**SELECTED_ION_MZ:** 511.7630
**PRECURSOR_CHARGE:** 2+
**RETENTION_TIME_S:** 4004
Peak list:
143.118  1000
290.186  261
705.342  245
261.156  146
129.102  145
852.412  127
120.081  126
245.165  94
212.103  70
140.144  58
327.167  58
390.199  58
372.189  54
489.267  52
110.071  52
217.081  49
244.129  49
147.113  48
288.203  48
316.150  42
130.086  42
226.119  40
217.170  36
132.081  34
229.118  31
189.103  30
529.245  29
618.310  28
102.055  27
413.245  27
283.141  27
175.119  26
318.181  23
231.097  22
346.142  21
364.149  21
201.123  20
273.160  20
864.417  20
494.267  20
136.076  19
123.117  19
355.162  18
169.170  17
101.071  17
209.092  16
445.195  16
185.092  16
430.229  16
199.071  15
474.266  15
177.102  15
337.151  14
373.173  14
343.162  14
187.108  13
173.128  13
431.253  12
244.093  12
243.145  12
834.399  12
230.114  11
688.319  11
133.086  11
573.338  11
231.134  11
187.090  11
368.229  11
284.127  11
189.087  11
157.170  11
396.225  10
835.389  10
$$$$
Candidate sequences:
#1 [Carbamidomethyl]-LFSEVENK - 85%
Modifications: carbamidomethylation on the N-terminus
Matched intensity: 73%
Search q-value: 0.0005
Protein match: Insulin-degrading enzyme (IDE, P14735)
Position in protein: 274-281
Measured neutral mass: 1021.511 Da
Order not fixed by the main ion series: none
Fragment annotation: {"102.055": "imm E", "120.081": "imm F", "129.102": "y1-H2O", "130.086": "y1-NH3", "143.118": "a1", "147.113": "y1", "189.087": "internal-SE-CO", "199.071": "internal-SE-H2O", "201.123": "internal-EV-CO", "217.081": "internal-SE", "229.118": "internal-EV", "243.145": "y2-H2O", "244.093": "internal-EN", "244.129": "y2-NH3", "261.156": "y2", "290.186": "a2", "316.150": "internal-SEV", "318.181": "b2", "343.162": "internal-VEN", "346.142": "internal-FSE-H2O", "364.149": "internal-FSE", "372.189": "y3-H2O", "373.173": "y3-NH3", "390.199": "y3", "445.195": "internal-SEVE", "489.267": "y4", "618.310": "y5", "688.319": "y6-NH3", "705.342": "y6", "834.399": "y7-H2O", "835.389": "y7-NH3", "852.412": "y7"}

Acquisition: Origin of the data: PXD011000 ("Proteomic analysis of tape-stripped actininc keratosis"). Sample species: Homo sapiens. Protease: trypsin. Spectra from Q Exactive, fragmentation method HCD.